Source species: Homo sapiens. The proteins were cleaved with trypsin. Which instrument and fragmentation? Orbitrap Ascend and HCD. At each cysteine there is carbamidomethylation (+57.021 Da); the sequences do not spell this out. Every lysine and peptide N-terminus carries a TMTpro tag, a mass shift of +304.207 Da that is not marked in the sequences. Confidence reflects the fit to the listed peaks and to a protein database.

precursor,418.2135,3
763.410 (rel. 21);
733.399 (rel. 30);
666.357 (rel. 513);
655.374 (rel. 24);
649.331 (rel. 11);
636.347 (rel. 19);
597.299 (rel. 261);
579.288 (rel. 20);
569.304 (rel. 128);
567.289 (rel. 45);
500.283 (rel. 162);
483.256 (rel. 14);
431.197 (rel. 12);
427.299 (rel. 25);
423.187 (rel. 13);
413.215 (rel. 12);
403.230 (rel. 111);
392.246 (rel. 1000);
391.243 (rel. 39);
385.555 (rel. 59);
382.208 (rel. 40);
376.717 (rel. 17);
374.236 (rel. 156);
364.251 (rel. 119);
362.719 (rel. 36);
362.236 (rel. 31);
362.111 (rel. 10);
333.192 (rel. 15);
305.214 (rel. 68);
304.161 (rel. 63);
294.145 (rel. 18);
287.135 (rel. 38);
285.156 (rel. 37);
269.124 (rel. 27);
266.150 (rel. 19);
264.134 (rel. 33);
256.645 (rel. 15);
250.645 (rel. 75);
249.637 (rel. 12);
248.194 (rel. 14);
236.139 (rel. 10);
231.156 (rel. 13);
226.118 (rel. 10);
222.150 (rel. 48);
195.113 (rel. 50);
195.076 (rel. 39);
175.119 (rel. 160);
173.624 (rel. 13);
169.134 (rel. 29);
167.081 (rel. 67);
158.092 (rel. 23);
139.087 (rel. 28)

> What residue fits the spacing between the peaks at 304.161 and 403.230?
The interval measures 99.069 and matches valine (V), residue mass 99.068.

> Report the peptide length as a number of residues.
The peptide has 8 residues.

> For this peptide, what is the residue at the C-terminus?
Arginine, symbol R.

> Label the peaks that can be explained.
y1 (175.12) | y2 (304.16) | y3 (403.23) | y4 (500.28) | y4++ (250.65) | y7++ (431.20) | b1 (392.25) | y1-NH3 (158.09) | y2-NH3 (287.14) | y4-NH3 (483.26) | y5-H3PO4 (569.30) | y5-H3PO4++ (285.16) | y6-H3PO4 (666.36) | y7-H3PO4 (763.41) | y7-H3PO4++ (382.21) | b4-H3PO4 (655.37) | a1 (364.25) | precursor-H3PO4+++ (385.56) | internal PP (195.11) | internal PPS[+79.9663] (362.11) | tag ion (305.21)

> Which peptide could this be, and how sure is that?
1. SPPS[+79.9663]PVER, probability 0.99

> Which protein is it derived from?
A-kinase anchor protein 12 (AKAP12, Q02952), residues 1328 to 1335.

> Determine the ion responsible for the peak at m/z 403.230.
m/z 403.230 is identified as y3, representing the last 3 residues (VER), charge 1+.

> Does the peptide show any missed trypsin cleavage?
There are none.

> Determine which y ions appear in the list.
y1, y2, y3, y4 and y7.